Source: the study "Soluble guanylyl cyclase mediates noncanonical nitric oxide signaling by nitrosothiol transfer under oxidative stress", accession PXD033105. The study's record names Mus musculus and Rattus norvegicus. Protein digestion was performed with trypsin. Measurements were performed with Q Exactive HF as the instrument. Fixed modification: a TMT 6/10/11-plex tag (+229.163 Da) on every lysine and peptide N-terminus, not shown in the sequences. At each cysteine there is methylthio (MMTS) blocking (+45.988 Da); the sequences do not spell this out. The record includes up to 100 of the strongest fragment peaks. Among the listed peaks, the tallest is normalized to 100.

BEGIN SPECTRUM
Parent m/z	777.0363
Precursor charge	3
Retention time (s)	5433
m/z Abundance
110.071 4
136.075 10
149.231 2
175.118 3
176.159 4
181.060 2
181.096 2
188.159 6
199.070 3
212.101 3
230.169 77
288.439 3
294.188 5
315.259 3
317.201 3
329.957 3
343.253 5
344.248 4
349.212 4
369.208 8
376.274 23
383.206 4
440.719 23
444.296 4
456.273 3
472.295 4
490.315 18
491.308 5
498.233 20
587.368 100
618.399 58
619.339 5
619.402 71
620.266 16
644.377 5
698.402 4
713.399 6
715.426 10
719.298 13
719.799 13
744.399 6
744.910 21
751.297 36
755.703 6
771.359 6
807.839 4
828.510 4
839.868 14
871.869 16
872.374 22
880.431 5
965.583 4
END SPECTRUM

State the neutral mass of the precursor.
2328.087 Da, which is the difference m/z − 1.00728 multiplied by 3.

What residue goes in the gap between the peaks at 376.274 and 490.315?
With a residue mass of 114.043, asparagine (N) matches the gap of 114.041.

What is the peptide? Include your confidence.
RSYEDDEDM[Oxidation]DLQPNK (98%)

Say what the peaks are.
587.37 (y3) | 230.17 (tag ion) | 751.30 (b10++) | 440.72 (b5++) | 376.27 (y1) | 872.37 (b12++ isotope) | 498.23 (b6++) | 490.32 (y2) | 620.27 (b8++) | 871.87 (b12++) | 715.43 (y4) | 136.08 (Imm-Y) | 755.70 (parent-CH4SO+++) | 771.36 (parent-NH3+++) | 294.19 (y3++) | 880.43 (b5) | 619.34 (b3-NH3) | 807.84 (b11++) | 383.21 (b4++) | 698.40 (y4-NH3) | 828.51 (y5) | 456.27 (b2-NH3) | 212.10 (int PN)

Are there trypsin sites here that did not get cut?
1 found, after R1.

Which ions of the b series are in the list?
b4, b5, b6, b8, b10, b11 and b12.

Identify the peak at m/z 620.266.
m/z 620.266 represents b8++, namely the first 8 residues (RSYEDDED), charge 2+.

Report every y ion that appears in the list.
y1, y2, y3, y4 and y5.